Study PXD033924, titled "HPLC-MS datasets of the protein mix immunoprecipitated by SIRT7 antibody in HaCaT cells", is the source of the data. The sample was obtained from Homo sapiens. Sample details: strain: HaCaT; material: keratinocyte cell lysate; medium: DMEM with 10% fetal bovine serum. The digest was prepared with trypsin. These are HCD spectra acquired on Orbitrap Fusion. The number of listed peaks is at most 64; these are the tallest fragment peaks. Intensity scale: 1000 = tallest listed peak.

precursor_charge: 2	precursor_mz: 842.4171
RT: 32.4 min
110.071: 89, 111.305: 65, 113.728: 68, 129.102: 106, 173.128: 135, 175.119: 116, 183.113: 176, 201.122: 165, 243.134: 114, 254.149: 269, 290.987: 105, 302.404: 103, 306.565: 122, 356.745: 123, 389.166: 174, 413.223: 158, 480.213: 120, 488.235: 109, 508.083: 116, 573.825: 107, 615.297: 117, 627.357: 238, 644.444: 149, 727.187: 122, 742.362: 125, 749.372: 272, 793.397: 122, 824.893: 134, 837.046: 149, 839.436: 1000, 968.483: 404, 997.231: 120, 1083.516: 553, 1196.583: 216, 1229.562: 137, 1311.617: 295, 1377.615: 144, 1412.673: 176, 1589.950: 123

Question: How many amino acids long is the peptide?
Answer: 15 residues in total.

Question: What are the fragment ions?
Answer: 110.071 [H immonium]; 173.128 [a2+]; 175.119 [y1+]; 183.113 [b2-H2O+]; 201.122 [b2+]; 254.149 [b3-H2O+]; 389.166 [internal TATD]; 413.223 [y3+]; 488.235 [b5+]; 627.357 [y5+]; 742.362 [y13++]; 839.436 [y7+]; 968.483 [y8+]; 1083.516 [y9+]; 1196.583 [y10+]; 1311.617 [y11+]; 1412.673 [y12+]

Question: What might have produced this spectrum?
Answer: VTATDLDEPDTLHTR (secure, 99%)

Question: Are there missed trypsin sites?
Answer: Missed cleavages: none.

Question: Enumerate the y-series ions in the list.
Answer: y1, y3, y5, y7, y8, y9, y10, y11, y12 and y13.

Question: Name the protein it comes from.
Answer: Desmocollin-1 (DSC1, Q08554), residues 264 to 278.

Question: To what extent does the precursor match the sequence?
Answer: Calculation gives m/z 842.4128, hence an error of +5.0 ppm.